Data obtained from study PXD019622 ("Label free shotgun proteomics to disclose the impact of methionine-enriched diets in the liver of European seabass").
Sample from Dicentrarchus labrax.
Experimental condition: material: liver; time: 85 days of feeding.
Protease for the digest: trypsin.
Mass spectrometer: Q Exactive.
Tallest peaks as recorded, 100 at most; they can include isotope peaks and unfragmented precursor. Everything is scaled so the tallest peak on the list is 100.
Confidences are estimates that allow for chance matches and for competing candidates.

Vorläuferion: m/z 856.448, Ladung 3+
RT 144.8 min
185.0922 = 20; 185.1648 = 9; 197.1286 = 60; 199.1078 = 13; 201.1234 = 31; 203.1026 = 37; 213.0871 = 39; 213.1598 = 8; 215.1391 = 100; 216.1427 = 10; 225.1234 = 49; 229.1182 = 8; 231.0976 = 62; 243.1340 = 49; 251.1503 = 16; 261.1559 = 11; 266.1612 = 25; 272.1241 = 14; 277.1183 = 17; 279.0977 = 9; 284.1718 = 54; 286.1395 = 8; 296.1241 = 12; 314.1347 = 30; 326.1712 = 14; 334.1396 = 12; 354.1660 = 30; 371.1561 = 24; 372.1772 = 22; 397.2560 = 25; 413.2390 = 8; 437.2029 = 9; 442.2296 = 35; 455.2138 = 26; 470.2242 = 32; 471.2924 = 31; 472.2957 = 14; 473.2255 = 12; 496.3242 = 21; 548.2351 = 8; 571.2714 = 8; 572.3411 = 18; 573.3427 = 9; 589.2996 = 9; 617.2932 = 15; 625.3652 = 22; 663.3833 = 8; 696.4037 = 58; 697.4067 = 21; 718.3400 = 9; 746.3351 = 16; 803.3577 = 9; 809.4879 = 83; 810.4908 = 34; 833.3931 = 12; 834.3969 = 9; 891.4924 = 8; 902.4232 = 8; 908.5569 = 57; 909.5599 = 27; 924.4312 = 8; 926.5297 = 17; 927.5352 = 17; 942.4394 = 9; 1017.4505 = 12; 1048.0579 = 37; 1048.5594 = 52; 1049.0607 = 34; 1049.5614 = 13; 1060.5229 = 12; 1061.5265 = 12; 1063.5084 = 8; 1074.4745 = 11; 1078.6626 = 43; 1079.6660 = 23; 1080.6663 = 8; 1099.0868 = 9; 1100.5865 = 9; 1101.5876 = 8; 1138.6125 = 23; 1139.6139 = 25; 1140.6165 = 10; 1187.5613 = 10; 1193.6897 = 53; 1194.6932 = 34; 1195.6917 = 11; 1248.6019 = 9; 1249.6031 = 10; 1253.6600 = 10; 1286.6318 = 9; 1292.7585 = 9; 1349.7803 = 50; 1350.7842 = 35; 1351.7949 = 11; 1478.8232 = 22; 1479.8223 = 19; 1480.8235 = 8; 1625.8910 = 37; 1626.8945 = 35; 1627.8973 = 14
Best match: ELETPTDGVFEGVDGLVLAEVLHK [99%]
Molecular formula: C115H183N27O39; Calculated mass: 2566.3166 Da; Intensity explained: 74%; Backbone bonds with an ion: 17 of 23
Peaks accounted for: 185.1648 internal LV-CO, 199.1078 internal TP, 203.1026 internal ET-CO, 213.0871 internal ET-H2O, 213.1598 internal LV, 215.1391 a(2)+, 216.1427 a(2)+ 13C, 225.1234 b(2)-H2O+, 229.1182 internal EV, 231.0976 internal ET, 243.1340 b(2)+, 251.1503 internal LH, 266.1612 y(2)-H2O+, 272.1241 internal DGV, 277.1183 internal FE, 284.1718 y(2)+, 286.1395 internal EGV, 296.1241 internal PTD-H2O, 314.1347 internal PTD, 334.1396 internal FEG, 354.1660 b(3)-H2O+, 371.1561 internal PTDG, 372.1772 b(3)+, 397.2560 y(3)+, 413.2390 internal VLAE, 455.2138 b(4)-H2O+, 470.2242 internal PTDGV, 473.2255 b(4)+, 496.3242 y(4)+, 617.2932 internal PTDGVF, 625.3652 y(5)+, 696.4037 y(6)+, 697.4067 y(6)+ 13C, 809.4879 y(7)+, 810.4908 y(7)+ 13C, 891.4924 y(17)++, 908.5569 y(8)+, 909.5599 y(8)+ 13C, 924.4312 b(9)-H2O+, 942.4394 b(9)+, 1048.0579 y(20)++, 1048.5594 y(20)++ 13C, 1049.0607 y(20)++ 13C2, 1049.5614 y(20)++ 13C3, 1078.6626 y(10)+, 1079.6660 y(10)+ 13C, 1080.6663 y(10)+ 13C2, 1193.6897 y(11)+, 1194.6932 y(11)+ 13C, 1195.6917 y(11)+ 13C2, 1292.7585 y(12)+, 1349.7803 y(13)+, 1350.7842 y(13)+ 13C, 1351.7949 y(13)+ 13C2, 1478.8232 y(14)+, 1479.8223 y(14)+ 13C, 1480.8235 y(14)+ 13C2, 1625.8910 y(15)+, 1626.8945 y(15)+ 13C, 1627.8973 y(15)+ 13C2
Probably co-isolated: SLLESDLTQLLVNPDGPTVTPLNK/3 at m/z 855.47, with 201.1234 b(2)+, 261.1559 y(2)+, 471.2924 y(4)+, 572.3411 y(5)+, 926.5297 y(9)+, 1100.5865 b(10)+, 1138.6125 y(11)+